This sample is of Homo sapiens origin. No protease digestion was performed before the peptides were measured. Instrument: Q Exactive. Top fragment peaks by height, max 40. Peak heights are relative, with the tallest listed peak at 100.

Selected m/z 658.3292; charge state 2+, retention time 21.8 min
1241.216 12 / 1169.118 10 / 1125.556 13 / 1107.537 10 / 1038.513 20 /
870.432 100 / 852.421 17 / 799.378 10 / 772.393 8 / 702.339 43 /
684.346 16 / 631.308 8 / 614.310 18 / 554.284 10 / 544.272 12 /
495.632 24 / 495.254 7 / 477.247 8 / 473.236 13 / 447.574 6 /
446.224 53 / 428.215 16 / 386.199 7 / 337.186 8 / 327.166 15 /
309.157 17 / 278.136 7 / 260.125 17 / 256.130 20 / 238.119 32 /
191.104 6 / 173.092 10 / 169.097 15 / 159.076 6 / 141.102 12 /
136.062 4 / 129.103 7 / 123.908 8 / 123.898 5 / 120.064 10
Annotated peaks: 120.06: y1 +T; 191.10: y2 +A; 278.14: y3 +S; 446.22: y5 +PA; 614.31: y7 +PA; 772.39: y9 +SA; 386.20: b4; 473.24: b5 +S; 544.27: b6 +A; 631.31: b7 +S; 702.34: b8 +A; 870.43: b10 +PA; 1038.51: b12 +PA; 1125.56: b13 +S; 173.09: y2-H2O; 260.13: y3-H2O; 428.22: y5-H2O; 852.42: b10-H2O; 1107.54: b13-H2O; 554.28: b13-H2O 2+; 159.08: a2; 141.10: int AP-CO; 169.10: int AP; 238.12: int SAP-H2O; 256.13: int SAP; 327.17: int ASAP; 337.19: int APAP; 495.25: int PAPASA
What it could be:
1) ADKASASAPAPASAT (almost certain, 99%)
Chemical formula: C54H90N16O22
Theoretical neutral mass: 1314.6416 Da
Share of listed intensity explained: 80%
Cleavages seen: 9 of 14
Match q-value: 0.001
From protein: Integral membrane protein 2C (ITM2C, Q9NQX7)
Residues: 18-32
Order taken from the database: A1-A4, P9-A10, P11-A12